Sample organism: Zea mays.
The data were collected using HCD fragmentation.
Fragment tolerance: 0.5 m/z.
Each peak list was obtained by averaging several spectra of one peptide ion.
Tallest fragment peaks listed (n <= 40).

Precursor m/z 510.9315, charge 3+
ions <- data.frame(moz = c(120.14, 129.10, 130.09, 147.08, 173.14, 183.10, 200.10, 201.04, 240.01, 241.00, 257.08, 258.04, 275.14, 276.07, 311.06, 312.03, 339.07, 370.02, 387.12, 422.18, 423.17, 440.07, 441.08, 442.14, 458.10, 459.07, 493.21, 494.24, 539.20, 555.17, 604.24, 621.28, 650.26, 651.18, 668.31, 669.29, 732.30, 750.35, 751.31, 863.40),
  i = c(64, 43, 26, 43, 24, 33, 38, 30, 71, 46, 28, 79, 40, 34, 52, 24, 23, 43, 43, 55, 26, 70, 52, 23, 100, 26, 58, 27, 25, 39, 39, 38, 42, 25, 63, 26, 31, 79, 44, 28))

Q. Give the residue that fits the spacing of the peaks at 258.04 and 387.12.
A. Here the gap is 129.08, a match for glutamate (E) with its residue mass of 129.04.

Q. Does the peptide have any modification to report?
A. None.

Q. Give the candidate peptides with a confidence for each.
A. QEEAPLIEQAFQK
Conf.: very strong

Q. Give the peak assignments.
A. b4 458.10, y6 750.35, b2 258.04, b2-H2O 240.01, imm(F) 120.14, b6 668.31, y4 493.21, y3 422.18, y6 isotope 751.31, b3 387.12, y1 147.08, y2 275.14, b5 555.17, y5 621.28, y7 863.40, y2-H2O 257.08, b6 isotope 669.29, b4 isotope 459.07

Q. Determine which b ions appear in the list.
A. b2, b3, b4, b5 and b6.

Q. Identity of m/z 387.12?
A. Ion b3 is the peak at m/z 387.12: the first 3 residues (QEE), charge 1+.